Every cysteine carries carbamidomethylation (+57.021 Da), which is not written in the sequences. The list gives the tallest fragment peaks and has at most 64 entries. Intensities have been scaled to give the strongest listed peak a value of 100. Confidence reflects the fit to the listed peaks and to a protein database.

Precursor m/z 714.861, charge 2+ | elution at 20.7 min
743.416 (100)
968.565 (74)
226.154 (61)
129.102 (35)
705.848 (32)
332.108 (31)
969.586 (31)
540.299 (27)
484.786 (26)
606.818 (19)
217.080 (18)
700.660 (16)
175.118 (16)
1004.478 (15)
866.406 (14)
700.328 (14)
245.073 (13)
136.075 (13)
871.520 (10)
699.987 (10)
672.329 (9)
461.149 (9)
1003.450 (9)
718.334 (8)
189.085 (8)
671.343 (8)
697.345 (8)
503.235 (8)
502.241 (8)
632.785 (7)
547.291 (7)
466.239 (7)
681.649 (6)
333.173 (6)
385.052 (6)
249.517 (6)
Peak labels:
175.12 → y_1
547.29 → y_4
743.42 → y_6
871.52 → y_7
968.57 → y_8
484.79 → y_8^2+
606.82 → y_10^2+
671.34 → y_11^2+
217.08 → b_2
332.11 → b_3
461.15 → b_4
540.30 → y_9-H2O^2+
189.09 → a_2
705.85 → p-H2O^2+
226.15 → int PK
245.07 → int ED
Ranked matches:
#1 SEDEPKPVLMQR [99%]
Chemical formula: C60H101N17O21S
Calculated mass: 1427.7079 Da
Matched intensity: 66%
Backbone bonds with an ion: 8 of 11
Order not fixed by the main ion series: P7-V8, L9-Q11

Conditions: Peptides were produced with trypsin as the protease. The measurements used Orbitrap Exploris 480 as the mass spectrometer and HCD for fragmentation.